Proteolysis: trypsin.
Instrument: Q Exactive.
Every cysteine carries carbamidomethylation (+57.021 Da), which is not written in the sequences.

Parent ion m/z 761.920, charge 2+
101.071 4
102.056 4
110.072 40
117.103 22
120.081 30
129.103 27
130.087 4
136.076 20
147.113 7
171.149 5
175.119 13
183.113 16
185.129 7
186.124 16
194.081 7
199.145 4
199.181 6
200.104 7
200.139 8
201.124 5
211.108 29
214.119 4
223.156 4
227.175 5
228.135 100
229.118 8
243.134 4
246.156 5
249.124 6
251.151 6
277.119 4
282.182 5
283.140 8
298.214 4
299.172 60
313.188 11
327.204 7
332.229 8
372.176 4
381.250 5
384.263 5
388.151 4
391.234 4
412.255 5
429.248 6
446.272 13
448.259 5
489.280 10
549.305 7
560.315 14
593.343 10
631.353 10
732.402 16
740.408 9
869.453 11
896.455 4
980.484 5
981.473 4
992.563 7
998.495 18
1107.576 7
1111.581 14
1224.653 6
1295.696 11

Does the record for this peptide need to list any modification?
No modification to report.

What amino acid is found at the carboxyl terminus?
Lysine [K].

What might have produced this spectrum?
{"VQALIEEFFNGKK": 0.99}

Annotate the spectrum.
- 147.113: y1
- 332.229: y3
- 446.272: y4
- 593.343: y5
- 740.408: y6
- 869.453: y7
- 998.495: y8
- 1111.581: y9
- 1224.653: y10
- 1295.696: y11
- 228.135: b2
- 299.172: b3
- 412.255: b4
- 129.103: y1-18
- 130.087: y1-17
- 429.248: y4-17
- 980.484: y8-18
- 981.473: y8-17
- 211.108: b2-17
- 200.139: a2
- 384.263: a4
- 185.129: int. AL
- 186.124: int. GK
- 199.181: int. LI-28
- 200.104: int. QA
- 227.175: int. LI
- 243.134: int. IE
- 249.124: int. EF-28
- 277.119: int. EF
- 298.214: int. ALI
- 313.188: int. QAL
- 372.176: int. IEE
- 101.071: immonium Q
- 102.056: immonium E
- 120.081: immonium F

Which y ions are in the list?
y1, y3, y4, y5, y6, y7, y8, y9, y10 and y11.

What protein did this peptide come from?
Endoplasmic reticulum chaperone BiP (grp78, P78695), residues 380 to 392.